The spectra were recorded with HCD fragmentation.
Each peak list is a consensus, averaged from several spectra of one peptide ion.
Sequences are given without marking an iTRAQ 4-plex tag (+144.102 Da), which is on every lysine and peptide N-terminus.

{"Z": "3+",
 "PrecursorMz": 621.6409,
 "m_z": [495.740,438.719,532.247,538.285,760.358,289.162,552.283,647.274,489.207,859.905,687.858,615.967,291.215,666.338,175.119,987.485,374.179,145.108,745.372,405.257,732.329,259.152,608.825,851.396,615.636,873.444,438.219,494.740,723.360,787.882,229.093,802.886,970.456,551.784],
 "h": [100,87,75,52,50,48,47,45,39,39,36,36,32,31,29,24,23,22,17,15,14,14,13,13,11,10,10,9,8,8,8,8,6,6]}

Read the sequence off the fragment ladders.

Precursor: m/z 621.6409; charge: 3+; neutral mass: 1861.901 Da.

y ladder from the C-terminus, baseline water + proton = 19.018:
y1 175.119: +156.101 = R
y2 289.162: +114.043 = N
y4 532.247: +243.085 = maybe D + Q, or E + N, or G + W; order not shown
y5 647.274: +115.027 = D
y6 760.358: +113.084 = L/I
y7 873.444: +113.086 = L/I
y8 987.485: +114.041 = N
Delta mass, final y ion to intact peptide (MH+): 875.42 = a gap (residues unknown)

b ions: N-terminus first, starting mass one proton (1.007):
b1 259.152: +258.145 = N with the terminal +144.10
b2 374.179: +115.027 = D
b3 489.207: +115.028 = D

Across the two ladders, b 489.207 to the complement of y 987.485: 387.22 = maybe D + K(+144.10); order not shown

So far the sequence reads NDD<gap 387.22>NLLD<gap 243.085>NR, with masses in place of the unread parts. Each L may be isoleucine.

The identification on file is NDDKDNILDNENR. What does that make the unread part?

K[+144.1021]D accounts for the 387.22 gap (calc. 387.224).
NE accounts for the 243.085 gap (calc. 243.086).
Total: 1861.901 Da calculated, 1861.901 Da from the precursor.

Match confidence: 99%
Annotated peaks: cleaved tag 145.11, y1 175.12, b1 259.15, y2 289.16, b2 374.18, b5²⁺ 438.72, b3 489.21, b6²⁺ 495.74, y4 532.25, b7²⁺ 552.28, b8²⁺ 608.83, parent-H2O³⁺ 615.64, parent-NH3³⁺ 615.97, y5 647.27, b9²⁺ 666.34, y10²⁺ 687.86, b10²⁺ 723.36, y11²⁺ 745.37, y6 760.36, b11²⁺ 787.88, y12²⁺ 802.89, y7 873.44, y8-NH3 970.46, y8 987.49